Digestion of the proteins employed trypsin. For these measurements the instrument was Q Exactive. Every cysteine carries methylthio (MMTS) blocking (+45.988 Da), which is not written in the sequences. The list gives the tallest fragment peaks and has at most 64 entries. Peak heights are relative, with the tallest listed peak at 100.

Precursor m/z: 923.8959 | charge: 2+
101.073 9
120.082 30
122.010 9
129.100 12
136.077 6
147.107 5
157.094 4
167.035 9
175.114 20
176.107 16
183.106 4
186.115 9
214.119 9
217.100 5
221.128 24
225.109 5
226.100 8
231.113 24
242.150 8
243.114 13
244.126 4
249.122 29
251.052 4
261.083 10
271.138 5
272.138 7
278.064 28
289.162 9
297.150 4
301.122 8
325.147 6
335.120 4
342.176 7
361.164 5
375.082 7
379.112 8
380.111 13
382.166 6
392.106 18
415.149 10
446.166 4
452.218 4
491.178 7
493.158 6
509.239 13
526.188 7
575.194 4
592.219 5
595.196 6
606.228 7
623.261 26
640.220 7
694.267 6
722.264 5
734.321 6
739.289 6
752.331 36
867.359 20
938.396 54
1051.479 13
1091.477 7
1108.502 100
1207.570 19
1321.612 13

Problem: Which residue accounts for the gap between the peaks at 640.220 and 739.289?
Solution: Here the gap is 99.069, a match for valine (V) with its residue mass of 99.068.

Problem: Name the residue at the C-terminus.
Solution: It is arginine (R).

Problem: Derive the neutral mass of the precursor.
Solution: 1845.777 Da. Working: subtract the proton mass 1.00728 from the m/z, then multiply by 2.

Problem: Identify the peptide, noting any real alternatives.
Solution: FTCQNVGIADENGYNR [very high, 99%]

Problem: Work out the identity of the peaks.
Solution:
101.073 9 ?
120.082 30 immonium F
122.010 9 ?
129.100 12 ?
136.077 6 immonium Y
147.107 5 ?
157.094 4 ?
167.035 9 ?
175.114 20 ?
176.107 16 ?
183.106 4 ?
186.115 9 ?
214.119 9 int(NV)
217.100 5 ?
221.128 24 a2
225.109 5 ?
226.100 8 ?
231.113 24 b2-H2O
242.150 8 int(GIA)
243.114 13 ?
244.126 4 ?
249.122 29 b2
251.052 4 int(TC)
261.083 10 ?
271.138 5 int(NVG)
272.138 7 y2-NH3
278.064 28 int(CQ)
289.162 9 y2
297.150 4 ?
301.122 8 ?
325.147 6 ?
335.120 4 ?
342.176 7 int(QNV)
361.164 5 ?
375.082 7 ?
379.112 8 int(TCQ)
380.111 13 b3-H2O
382.166 6 ?
392.106 18 int(CQN)
415.149 10 ?
446.166 4 ?
452.218 4 ?
491.178 7 ?
493.158 6 ?
509.239 13 ?
526.188 7 ?
575.194 4 ?
592.219 5 ?
595.196 6 ?
606.228 7 ?
623.261 26 ?
640.220 7 b5
694.267 6 ?
722.264 5 b6-NH3
734.321 6 y6-H2O
739.289 6 b6
752.331 36 y6
867.359 20 y7
938.396 54 y8
1051.479 13 y9
1091.477 7 y10-NH3
1108.502 100 y10
1207.570 19 y11
1321.612 13 y12

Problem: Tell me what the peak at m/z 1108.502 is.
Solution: At m/z 1108.502: y10, corresponding to the last 10 residues (GIADENGYNR), charge 1+.